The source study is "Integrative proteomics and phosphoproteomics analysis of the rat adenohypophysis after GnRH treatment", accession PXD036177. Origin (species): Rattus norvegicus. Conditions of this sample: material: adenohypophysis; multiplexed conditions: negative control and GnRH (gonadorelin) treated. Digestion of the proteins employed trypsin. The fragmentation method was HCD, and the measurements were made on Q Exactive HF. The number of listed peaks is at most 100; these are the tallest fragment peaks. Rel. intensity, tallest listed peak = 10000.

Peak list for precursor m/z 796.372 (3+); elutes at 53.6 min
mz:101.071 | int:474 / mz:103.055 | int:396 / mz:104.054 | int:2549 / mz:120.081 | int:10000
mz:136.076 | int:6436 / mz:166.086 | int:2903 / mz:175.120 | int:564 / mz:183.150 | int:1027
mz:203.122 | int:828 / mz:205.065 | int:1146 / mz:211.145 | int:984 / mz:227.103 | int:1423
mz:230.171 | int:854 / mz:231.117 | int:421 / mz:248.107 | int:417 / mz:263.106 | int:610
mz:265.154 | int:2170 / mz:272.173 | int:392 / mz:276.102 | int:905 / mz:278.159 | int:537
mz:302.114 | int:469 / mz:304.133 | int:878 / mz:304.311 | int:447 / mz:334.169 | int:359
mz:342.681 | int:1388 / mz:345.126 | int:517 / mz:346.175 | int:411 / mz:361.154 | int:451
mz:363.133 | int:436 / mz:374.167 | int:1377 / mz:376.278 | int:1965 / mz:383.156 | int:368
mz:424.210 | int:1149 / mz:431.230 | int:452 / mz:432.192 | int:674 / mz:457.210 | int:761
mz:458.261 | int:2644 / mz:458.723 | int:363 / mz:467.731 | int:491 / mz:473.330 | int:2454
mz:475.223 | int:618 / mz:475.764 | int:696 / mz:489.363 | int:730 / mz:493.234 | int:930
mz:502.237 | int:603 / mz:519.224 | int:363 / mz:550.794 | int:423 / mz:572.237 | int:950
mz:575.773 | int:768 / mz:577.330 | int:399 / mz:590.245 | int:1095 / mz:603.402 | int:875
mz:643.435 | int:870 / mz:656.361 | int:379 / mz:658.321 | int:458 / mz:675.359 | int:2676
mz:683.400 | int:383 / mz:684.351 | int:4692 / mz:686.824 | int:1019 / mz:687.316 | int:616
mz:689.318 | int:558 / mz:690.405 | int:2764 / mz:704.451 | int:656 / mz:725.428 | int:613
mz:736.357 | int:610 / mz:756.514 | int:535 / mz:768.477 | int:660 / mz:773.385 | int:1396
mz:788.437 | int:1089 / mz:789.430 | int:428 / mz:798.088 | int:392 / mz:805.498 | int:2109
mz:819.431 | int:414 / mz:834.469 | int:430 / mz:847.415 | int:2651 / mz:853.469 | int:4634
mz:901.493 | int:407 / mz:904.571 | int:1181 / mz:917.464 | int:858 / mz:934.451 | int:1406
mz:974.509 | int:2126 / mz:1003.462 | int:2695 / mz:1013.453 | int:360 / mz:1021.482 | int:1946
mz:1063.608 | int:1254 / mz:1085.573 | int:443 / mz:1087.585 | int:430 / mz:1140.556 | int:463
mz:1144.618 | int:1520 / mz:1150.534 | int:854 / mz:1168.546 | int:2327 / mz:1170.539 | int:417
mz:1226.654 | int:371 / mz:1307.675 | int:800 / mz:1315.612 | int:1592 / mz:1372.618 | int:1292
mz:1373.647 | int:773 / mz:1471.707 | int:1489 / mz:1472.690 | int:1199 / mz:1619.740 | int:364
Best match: [TMT6plex]-NNPEYSSFFGVM[Oxidation]GASSAMVF - tentative / [TMT6plex]-NNPEYSSFFGVMGASSAM[Oxidation]VF - tentative
The fragments leave the site open.
Taxon: Rattus norvegicus
Precursor neutral mass: 2386.094 Da
Peak annotations for the first candidate: 104.054 is imm(M); 120.081 is imm(F); 136.076 is imm(Y); 166.086 is y1; 230.171 is tag ion; 265.154 is y2; 276.102 is internal M[Oxidation]GA; 304.133 is internal GVM[Oxidation]; 361.154 is internal GVM[Oxidation]G; 363.133 is internal M[Oxidation]GAS; 458.261 is b2; 656.361 is a4; 684.351 is b4; 847.415 is b5; 934.451 is b6; 1003.462 is b7-H2O; 1021.482 is b7; 1140.556 is a8; 1150.534 is b8-H2O; 1168.546 is b8; 1315.612 is b9; 1471.707 is b11